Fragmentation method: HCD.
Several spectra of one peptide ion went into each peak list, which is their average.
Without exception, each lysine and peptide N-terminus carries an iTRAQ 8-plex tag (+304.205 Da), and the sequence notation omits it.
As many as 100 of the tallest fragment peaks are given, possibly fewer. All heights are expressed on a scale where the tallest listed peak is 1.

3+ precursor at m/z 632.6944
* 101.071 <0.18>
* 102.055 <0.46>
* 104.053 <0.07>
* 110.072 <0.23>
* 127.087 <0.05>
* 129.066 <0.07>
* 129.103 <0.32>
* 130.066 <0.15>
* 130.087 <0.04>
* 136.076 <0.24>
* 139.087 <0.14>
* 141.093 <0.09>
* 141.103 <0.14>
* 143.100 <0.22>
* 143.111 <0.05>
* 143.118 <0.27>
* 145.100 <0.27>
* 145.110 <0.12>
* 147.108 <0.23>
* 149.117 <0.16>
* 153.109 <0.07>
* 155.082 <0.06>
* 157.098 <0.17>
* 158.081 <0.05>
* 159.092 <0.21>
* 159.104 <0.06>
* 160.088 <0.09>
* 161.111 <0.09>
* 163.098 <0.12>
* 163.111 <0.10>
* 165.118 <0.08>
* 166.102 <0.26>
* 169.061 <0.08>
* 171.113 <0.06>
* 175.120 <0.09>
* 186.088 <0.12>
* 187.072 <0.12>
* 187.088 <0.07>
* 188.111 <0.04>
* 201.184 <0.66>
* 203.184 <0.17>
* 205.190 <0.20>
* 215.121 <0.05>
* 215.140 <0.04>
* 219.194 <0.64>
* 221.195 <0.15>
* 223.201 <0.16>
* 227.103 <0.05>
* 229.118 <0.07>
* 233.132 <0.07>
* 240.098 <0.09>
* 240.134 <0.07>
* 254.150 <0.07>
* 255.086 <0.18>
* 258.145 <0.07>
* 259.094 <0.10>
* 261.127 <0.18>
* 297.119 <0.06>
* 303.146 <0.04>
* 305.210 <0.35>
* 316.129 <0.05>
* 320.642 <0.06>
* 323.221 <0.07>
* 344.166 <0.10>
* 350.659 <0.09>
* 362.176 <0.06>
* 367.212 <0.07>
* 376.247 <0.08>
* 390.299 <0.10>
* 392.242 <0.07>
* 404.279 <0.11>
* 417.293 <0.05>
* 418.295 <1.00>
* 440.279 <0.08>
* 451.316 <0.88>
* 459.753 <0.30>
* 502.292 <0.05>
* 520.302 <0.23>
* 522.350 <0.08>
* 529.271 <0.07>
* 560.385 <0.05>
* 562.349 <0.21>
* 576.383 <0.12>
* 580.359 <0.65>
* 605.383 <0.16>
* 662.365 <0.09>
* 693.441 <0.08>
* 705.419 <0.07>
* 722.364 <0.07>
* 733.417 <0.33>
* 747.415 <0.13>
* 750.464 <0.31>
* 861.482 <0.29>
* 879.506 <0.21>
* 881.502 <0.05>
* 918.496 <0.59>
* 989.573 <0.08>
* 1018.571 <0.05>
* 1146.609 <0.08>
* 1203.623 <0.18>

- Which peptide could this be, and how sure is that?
  * LWEQGVEGIEK (0.99)

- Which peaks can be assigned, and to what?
  b1 418.295
y1 451.316
y2 580.359
b5 918.496
imm(E) 102.055
tag ion 305.210
b3 733.417
y4 750.464
b4 861.482
imm(W) 159.092
y2-H2O 562.349
y5 879.506
imm(Q) 101.071
b8 1203.623
a2 576.383
a1 390.299
y3 693.441
b7 1146.609
a3 705.419
y7-NH3 1018.571

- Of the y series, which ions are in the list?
  y1, y2, y3, y4 and y5.

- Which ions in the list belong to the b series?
  b1, b3, b4, b5, b7 and b8.